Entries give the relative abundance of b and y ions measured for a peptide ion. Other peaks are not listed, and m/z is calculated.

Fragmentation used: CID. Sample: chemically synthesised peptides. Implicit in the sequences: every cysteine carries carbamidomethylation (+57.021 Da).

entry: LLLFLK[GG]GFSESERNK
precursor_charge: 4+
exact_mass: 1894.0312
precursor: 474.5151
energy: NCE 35
peak_mz: [556.962, 527.252, 519.267, 594.656, 432.549, 227.175, 648.321, 425.207, 498.741, 704.863, 261.156, 340.259, 421.779, 487.328, 600.412, 778.397]
h: [999, 190, 160, 140, 130, 70, 50, 30, 30, 30, 20, 20, 20, 20, 20, 20]
annotation: ["y13³⁺", "y9²⁺", "y12³⁺", "y14³⁺", "y10³⁺", "b2", "y10²⁺", "y7²⁺", "y8²⁺", "y11²⁺", "y2", "b3", "b6²⁺", "b4", "b5", "y12²⁺"]

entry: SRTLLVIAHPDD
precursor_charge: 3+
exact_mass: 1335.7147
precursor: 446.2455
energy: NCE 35
peak_mz: [334.156, 335.716, 667.305, 554.221, 392.258, 571.356, 670.425, 383.690, 427.777, 496.306, 286.182, 766.373, 602.346, 458.272, 346.124, 483.183, 440.232, 229.640, 277.614, 496.774, 242.095, 544.832, 134.045, 173.098, 249.072, 345.188, 244.140]
h: [999, 909, 899, 769, 669, 649, 639, 599, 420, 160, 140, 140, 120, 110, 100, 80, 70, 50, 40, 40, 30, 30, 20, 20, 20, 20, 10]
annotation: ["y6²⁺", "b6²⁺", "y6", "y5", "b7²⁺", "b5", "b6", "y7²⁺", "b8²⁺", "b9²⁺", "b5²⁺", "y7", "b11²⁺", "b4", "y3", "y4", "y8²⁺", "b4²⁺", "y5²⁺", "y9²⁺", "y4²⁺", "b10²⁺", "y1", "b3²⁺", "y2", "b3", "b2"]

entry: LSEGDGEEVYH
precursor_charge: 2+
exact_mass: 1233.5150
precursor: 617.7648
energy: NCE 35
peak_mz: [547.251, 905.364, 517.707, 733.315, 1034.406, 559.236, 561.223, 502.214, 418.208, 319.140, 848.342, 453.185, 916.389, 1079.453, 688.278, 424.675, 817.321, 1121.438, 330.166, 367.161, 201.123, 676.294, 338.650, 387.187]
h: [999, 789, 749, 589, 500, 470, 430, 410, 350, 330, 320, 260, 220, 180, 140, 130, 130, 130, 120, 110, 90, 90, 80, 40]
annotation: ["y4", "y8", "y9²⁺", "y6", "y9", "b6", "y10²⁺", "b5", "y3", "y2", "y7", "y8²⁺", "b9", "b10", "b7", "y7²⁺", "b8", "y10", "b3", "y6²⁺", "b2", "y5", "y5²⁺", "b4"]

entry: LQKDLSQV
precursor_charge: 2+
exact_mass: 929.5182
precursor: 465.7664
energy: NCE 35
peak_mz: [689.383, 407.227, 242.150, 598.356, 685.388, 333.177, 813.446, 409.224, 817.441, 246.145, 561.288, 370.245, 485.272, 243.140, 343.198, 446.261]
h: [999, 789, 380, 230, 150, 140, 120, 100, 90, 60, 50, 40, 40, 30, 30, 30]
annotation: ["y6", "b7²⁺", "b2", "b5", "b6", "y3", "b7", "y7²⁺", "y7", "y2", "y5", "b3", "b4", "b4²⁺", "b6²⁺", "y4"]

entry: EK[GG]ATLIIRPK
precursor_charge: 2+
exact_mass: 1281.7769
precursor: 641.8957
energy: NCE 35
peak_mz: [372.188, 626.435, 911.604, 513.351, 568.843, 400.267, 840.567, 577.374, 1136.679, 739.519, 244.166, 1039.626, 883.525, 520.317, 443.225, 770.441, 657.357, 1153.742, 313.721, 420.787, 370.263, 456.305, 329.182, 385.724, 442.266, 544.273]
h: [999, 969, 669, 649, 539, 509, 509, 480, 390, 310, 240, 200, 180, 170, 150, 120, 70, 70, 60, 50, 40, 40, 30, 30, 30, 20]
annotation: ["b2", "y5", "y8", "y4", "b9²⁺", "y3", "y7", "y9²⁺", "b9", "y6", "y2", "b8", "b7", "b8²⁺", "b3", "b6", "b5", "y9", "y5²⁺", "y7²⁺", "y6²⁺", "y8²⁺", "b5²⁺", "b6²⁺", "b7²⁺", "b4"]

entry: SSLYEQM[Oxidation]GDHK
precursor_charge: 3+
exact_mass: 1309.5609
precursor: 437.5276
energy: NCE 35
peak_mz: [568.756, 512.214, 612.272, 175.071, 147.113, 603.255, 366.161, 430.682, 288.155]
h: [999, 290, 110, 80, 30, 30, 20, 20, 10]
annotation: ["y9²⁺", "y8²⁺", "y10²⁺", "b2", "y1", "y5", "y6²⁺", "y7²⁺", "b3"]